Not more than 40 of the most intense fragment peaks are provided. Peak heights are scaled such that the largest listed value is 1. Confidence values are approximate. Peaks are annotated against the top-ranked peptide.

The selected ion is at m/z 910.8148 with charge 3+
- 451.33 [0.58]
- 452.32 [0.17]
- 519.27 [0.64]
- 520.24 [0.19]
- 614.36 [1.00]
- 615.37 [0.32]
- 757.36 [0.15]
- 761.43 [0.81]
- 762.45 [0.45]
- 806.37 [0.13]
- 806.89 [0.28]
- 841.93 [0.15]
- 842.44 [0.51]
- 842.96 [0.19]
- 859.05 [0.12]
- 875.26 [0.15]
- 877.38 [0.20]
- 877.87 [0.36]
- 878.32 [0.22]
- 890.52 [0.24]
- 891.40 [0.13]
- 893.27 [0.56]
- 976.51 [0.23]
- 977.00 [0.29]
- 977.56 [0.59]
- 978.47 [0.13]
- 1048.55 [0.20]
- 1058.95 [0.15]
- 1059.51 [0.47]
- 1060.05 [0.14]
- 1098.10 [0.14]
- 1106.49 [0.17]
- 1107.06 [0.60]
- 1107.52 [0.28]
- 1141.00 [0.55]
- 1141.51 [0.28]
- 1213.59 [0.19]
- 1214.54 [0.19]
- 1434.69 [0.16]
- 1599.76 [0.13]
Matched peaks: y1 451.33, y1 13C 452.32, b5 519.27, b5 13C 520.24, y2 614.36, y2 13C 615.37, b15 2+ 757.36, y3 761.43, y3 13C 762.45, b16 2+ 806.37, b17 2+ 841.93, b18 2+ 877.87, y4 890.52, y4 13C 891.40, b20-H2O 2+ 976.51, y5 977.56, y5 13C 978.47, y6 1048.55, b21 2+ 1059.51, y18 2+ 1107.06, b22 2+ 1141.00, b12 1213.59
Shortlist:
* QAGYVPGEQIGLALDVAASEFYK[TMTpro] | good, 90%
PTMs: a TMTpro tag on K23
Chemical formula: C119[13C]7H193N27[15N]2O38
Bond coverage: 10 of 22
Protein: Enolase (eno, A0A291Q9C5)
Taxon: Streptomyces formicae
Measured neutral mass: 2729.423 Da
Order not fixed by the main ion series: Q1-V5, P6-L12, A13-D15

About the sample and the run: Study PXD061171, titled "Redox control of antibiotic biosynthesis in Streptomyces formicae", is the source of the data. Species: Streptomyces formicae. Sample conditions: material: whole-cell biomass; medium: SFM agar; time: 5 days growth. The protein sample was treated with trypsin for digestion. These are CID spectra acquired on Orbitrap Eclipse. Fragments were measured at unit resolution, so match them within 0.5 m/z.